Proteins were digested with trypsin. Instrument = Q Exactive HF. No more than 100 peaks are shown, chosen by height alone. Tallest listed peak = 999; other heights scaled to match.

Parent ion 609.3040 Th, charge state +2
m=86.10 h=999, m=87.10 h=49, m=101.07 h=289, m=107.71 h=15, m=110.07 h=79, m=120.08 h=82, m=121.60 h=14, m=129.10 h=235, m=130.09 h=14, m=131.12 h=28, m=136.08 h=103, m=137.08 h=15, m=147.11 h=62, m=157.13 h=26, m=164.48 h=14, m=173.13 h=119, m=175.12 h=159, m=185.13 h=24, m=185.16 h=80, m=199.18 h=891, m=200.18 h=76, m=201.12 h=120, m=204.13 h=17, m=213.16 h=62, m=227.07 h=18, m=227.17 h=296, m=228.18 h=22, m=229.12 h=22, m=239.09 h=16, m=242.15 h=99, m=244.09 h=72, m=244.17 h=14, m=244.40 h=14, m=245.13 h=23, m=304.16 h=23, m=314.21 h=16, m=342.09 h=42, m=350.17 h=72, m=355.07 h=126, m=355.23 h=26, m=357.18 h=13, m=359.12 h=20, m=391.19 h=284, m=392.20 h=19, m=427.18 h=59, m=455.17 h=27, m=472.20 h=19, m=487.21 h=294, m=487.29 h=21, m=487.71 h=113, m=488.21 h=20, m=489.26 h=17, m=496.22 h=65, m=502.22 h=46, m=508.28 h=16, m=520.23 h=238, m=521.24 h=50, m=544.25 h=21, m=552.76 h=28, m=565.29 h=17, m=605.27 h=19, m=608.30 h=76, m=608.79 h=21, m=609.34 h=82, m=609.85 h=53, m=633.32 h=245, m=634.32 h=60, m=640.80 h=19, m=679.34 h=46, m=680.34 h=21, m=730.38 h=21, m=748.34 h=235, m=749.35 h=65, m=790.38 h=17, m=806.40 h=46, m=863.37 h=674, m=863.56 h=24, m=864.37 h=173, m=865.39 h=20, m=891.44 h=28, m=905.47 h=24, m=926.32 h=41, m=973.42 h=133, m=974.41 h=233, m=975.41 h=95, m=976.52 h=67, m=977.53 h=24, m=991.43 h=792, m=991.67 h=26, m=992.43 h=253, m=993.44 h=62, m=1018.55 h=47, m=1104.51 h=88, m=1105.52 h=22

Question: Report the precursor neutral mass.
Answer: It is 1216.593 Da, since (m/z − 1.00728) × 2 gives that value.

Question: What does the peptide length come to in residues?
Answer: Its length is 10 residues.

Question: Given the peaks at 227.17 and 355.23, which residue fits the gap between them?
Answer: Subtraction gives 128.06, which matches the residue mass of glutamine (Q) (128.06).

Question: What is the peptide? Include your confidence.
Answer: LLQDDLESER
Posterior probability: 0.99

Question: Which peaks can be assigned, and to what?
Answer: 86.10 is imm L/I | 199.18 is a2 | 991.43 is y8 | 863.37 is y7 | 227.17 is b2 | 487.21 is y8-H2O^2+ | 101.07 is imm Q | 391.19 is y3 | 992.43 is y8 M+1 | 633.32 is y5 | 520.23 is y4 | 748.34 is y6 | 974.41 is y8-NH3 | 864.37 is y7 M+1 | 175.12 is y1 | 973.42 is y8-H2O | 487.71 is y8-H2O^2+ M+1 | 242.15 is int. LQ | 975.41 is y8-NH3 M+1 | 1104.51 is y9 | 200.18 is a2 M+1 | 244.09 is int. QD | 496.22 is y8^2+ | 749.35 is y6 M+1 | 993.44 is y8 M+2 | 634.32 is y5 M+1 | 521.24 is y4 M+1 | 87.10 is imm L/I M+1 | 502.22 is y4-H2O | 552.76 is y9^2+ | 355.23 is b3 | 304.16 is y2 | 229.12 is int. DL | 1105.52 is y9 M+1 | 228.18 is b2 M+1 | 544.25 is y9-NH3^2+ | 359.12 is int. QDD | 488.21 is y8-H2O^2+ M+2 | 392.20 is y3 M+1 | 472.20 is int. LQDD | 357.18 is int. LQD
Likely interfering peptide: TVIVNM(ox)VEVAK [z=2] - 147.11 is y1 | 201.12 is b2 | 314.21 is b3 | 806.40 is y7 | 905.47 is y8 | 1018.55 is y9